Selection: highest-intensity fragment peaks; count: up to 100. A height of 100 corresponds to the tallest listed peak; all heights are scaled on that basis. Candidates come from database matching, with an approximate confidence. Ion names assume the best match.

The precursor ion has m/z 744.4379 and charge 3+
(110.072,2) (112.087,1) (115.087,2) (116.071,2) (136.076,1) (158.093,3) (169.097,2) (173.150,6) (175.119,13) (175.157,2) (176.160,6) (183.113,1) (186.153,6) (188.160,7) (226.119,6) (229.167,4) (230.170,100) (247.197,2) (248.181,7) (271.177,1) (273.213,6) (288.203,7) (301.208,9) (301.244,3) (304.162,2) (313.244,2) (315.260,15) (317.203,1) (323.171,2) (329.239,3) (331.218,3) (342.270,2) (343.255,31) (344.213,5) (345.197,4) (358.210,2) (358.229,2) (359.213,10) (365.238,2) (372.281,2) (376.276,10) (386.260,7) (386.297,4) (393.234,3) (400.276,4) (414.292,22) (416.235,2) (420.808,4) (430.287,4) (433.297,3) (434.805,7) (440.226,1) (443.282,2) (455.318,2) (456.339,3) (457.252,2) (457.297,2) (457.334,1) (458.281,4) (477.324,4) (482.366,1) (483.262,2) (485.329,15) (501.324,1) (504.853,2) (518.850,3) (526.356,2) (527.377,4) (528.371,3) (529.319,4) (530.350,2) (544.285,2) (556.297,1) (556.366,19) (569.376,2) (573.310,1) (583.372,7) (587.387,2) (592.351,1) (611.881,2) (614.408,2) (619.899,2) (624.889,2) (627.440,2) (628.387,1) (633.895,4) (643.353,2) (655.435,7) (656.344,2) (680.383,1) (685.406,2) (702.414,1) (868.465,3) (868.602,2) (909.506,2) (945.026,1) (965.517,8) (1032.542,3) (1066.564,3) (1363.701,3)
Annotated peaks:
175.119: y1 +R
457.252: y4 +GPQ
544.285: y5 +S
643.353: y6 +V
868.465: y8 +PQ
965.517: y9 +P
483.262: y9 2+
1066.564: y10 +T
1363.701: y13 +PAE
909.506: y15 2+ +PK[+229.1629]
945.026: y16 2+ +A
343.255: b1 +[+229.1629]-I
414.292: b2 +A
868.602: b4 +PK[+229.1629]
434.805: b4 2+
518.850: b6 2+ +PA
583.372: b7 2+ +E
633.895: b8 2+ +T
158.093: y1-NH3
440.226: y4-NH3
624.889: b8-H2O 2+
315.260: a1
386.297: a2
323.171: int PPQ
526.356: int APK[+229.1629]
112.087: immonium R-NH3
230.170: intact tag
Top candidate: [+229.1629]-IAPK[+229.1629]PAETPPQVSGPQR
Estimated probability: 99%
Other contenders: none
Modified residues: a TMT 6/10/11-plex tag on the N-terminus and a TMT 6/10/11-plex tag on K4
Elemental formula: C94[13C]8H169N25[15N]2O28
Monoisotopic mass: 2230.2839 Da
Error: +3.5 ppm
Matched intensity: 48%
Cleavages seen: 11 of 16
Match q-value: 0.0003

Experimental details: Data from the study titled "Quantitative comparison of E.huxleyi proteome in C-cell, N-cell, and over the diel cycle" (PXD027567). Species of origin: Emiliania huxleyi. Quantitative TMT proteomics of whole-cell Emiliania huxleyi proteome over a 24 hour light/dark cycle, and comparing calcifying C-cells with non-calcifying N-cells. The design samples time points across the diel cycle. The digest was prepared with trypsin. Precursors were fragmented using HCD; instrument: Q Exactive HF.